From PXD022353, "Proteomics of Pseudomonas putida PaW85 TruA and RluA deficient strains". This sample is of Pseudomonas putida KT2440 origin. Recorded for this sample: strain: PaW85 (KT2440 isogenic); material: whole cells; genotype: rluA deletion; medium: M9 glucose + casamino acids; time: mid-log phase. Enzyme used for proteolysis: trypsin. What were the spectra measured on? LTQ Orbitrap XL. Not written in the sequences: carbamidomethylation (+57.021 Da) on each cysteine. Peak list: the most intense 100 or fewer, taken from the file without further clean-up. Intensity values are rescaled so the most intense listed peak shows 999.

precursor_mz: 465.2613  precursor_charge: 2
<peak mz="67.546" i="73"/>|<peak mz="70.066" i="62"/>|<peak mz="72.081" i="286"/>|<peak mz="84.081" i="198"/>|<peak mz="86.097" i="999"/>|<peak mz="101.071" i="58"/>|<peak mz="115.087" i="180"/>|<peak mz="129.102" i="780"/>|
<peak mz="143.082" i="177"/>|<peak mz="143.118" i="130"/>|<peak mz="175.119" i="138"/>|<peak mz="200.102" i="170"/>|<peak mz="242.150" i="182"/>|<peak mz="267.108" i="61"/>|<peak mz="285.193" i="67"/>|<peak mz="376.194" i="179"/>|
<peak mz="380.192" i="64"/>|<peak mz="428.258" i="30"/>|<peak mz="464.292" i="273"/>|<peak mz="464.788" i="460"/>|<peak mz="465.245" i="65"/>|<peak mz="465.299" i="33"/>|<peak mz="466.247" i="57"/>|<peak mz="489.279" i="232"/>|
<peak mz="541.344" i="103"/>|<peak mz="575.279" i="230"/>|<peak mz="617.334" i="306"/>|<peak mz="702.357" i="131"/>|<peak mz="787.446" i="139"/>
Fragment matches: 175.119 -> y1; 376.194 -> y3; 489.279 -> y4; 617.334 -> y5; 787.446 -> y7; 143.082 -> b2; 200.102 -> b3; 115.087 -> a2; 242.150 -> internal LQ; 86.097 -> immonium L/I; 101.071 -> immonium Q
Interpretation: AAGLQISNR (confident)
Mass error: -1.1 ppm
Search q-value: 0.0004
Protein's organism: Pseudomonas putida
Measured neutral mass: 928.508 Da
Order not shown by the fragments: S7-N8